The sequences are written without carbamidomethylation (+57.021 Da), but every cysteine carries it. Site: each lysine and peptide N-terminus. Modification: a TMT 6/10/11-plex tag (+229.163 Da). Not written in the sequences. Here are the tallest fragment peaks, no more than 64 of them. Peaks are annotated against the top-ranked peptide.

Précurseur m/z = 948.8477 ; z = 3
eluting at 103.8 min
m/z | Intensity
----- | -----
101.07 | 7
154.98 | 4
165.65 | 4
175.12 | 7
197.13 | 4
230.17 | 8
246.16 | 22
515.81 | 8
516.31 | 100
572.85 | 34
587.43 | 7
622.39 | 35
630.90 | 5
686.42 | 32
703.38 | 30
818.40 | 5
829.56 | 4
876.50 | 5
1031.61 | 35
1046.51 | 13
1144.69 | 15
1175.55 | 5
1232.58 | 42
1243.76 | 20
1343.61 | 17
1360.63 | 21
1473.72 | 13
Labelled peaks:
101.07 → immonium Q
175.12 → y1
230.17 → whole tag
246.16 → y2
516.31 → b5^2+
572.85 → b6^2+
587.43 → b1
622.39 → b7^2+
686.42 → b8^2+
703.38 → y6
818.40 → y7
829.56 → b3
1031.61 → b5
1046.51 → y9
1144.69 → b6
1175.55 → y10
1232.58 → y11
1243.76 → b7
1343.61 → y12-NH3
1360.63 → y12
1473.72 → y13
Best match: KLESDLVQIQGEVEDTVQEAR, 99%
Modified residues: only the fixed ones | Molecular formula: C116[13C]8H208N30[15N]2O43 | Theoretical neutral mass: 2843.5282 Da | Mass error: -2.4 ppm | Matched intensity: 94% | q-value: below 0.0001 | Source protein: Myosin heavy chain 4 (myhc4, A2BGX6) | Residues: 1731-1751 | Organism: Danio rerio | Residues whose order the peaks leave open: L2-E3, S4-D5, V13-E14, T16-E19

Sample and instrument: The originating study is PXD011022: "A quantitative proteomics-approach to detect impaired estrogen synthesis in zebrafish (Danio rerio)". Derived from Danio rerio. Sample conditions: material: testis; time: 21 days exposure. For digestion, trypsin was used. Spectra were acquired on Q Exactive.